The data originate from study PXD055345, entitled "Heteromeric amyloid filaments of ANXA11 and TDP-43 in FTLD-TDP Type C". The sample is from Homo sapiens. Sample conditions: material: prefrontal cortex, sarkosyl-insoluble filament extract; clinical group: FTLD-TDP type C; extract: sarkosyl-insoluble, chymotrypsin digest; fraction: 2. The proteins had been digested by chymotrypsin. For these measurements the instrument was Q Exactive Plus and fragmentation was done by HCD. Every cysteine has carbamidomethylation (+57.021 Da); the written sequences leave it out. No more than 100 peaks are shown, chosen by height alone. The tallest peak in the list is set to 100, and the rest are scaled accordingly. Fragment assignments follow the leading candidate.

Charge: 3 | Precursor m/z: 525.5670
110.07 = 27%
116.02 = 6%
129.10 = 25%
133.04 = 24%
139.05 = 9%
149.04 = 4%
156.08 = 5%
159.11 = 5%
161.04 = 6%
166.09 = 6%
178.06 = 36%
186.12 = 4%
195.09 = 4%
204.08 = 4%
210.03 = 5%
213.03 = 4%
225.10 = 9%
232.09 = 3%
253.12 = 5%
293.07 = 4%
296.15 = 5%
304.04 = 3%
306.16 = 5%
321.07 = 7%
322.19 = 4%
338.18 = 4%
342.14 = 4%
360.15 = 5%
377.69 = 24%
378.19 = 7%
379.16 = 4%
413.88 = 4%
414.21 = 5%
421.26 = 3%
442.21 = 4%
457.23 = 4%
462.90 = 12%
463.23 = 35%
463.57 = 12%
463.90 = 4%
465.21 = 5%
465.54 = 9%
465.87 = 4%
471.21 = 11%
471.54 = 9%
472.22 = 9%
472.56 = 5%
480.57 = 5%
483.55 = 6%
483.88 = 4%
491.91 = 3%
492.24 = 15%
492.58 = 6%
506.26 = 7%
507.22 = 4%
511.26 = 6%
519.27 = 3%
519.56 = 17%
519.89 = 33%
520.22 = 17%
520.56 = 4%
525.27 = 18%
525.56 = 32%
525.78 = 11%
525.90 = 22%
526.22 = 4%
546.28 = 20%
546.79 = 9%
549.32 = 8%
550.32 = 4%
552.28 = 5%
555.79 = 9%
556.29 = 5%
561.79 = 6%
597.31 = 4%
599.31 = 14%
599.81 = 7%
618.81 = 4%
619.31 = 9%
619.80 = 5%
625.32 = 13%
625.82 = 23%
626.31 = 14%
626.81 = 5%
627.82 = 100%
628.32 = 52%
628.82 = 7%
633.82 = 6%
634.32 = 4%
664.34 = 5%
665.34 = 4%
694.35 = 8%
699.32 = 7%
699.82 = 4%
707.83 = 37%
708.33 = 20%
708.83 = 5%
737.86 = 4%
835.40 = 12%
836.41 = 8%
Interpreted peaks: 338.18 is y2, 377.69 is y5^2+, 442.21 is y6^2+, 506.26 is y7^2+, 555.79 is y8^2+, 599.31 is y9^2+, 627.82 is y10^2+, 707.83 is y11^2+, 472.22 is y11^3+, 321.07 is b2, 618.81 is y10-H2O^2+, 619.31 is y10-NH3^2+, 699.32 is y11-NH3^2+, 133.04 is a1, 293.07 is a2, 519.56 is parent-H2O^3+, 519.89 is parent-NH3^3+, 378.19 is y5^2+ 13C, 472.56 is y11^3+ 13C, 520.22 is parent-NH3^3+ 13C, 520.56 is parent-NH3^3+ 13C2, 556.29 is y8^2+ 13C, 599.81 is y9^2+ 13C, 619.80 is y10-NH3^2+ 13C, 628.32 is y10^2+ 13C, 628.82 is y10^2+ 13C2, 699.82 is y11-NH3^2+ 13C, 708.33 is y11^2+ 13C, 708.83 is y11^2+ 13C2
Candidate: CCGSVKEMRERY
How sure: firm, 99%
Calculated mass: 1573.6800 Da | Precursor mass error: -0.5 ppm | Explained intensity: 42% | Bonds covered: 8 of 11 | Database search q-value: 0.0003 | Protein: Sodium/potassium-transporting ATPase subunit alpha-1 (ATP1A1, P05023) | Residues the ladder does not order: M8-E10, R11-Y12
Apparently also in the isolation window: VSHGATGKGNDQVRF (3+), giving 166.09 is y1, 322.19 is y2, 421.26 is y3, 549.32 is y4, 664.34 is y5, 835.40 is y7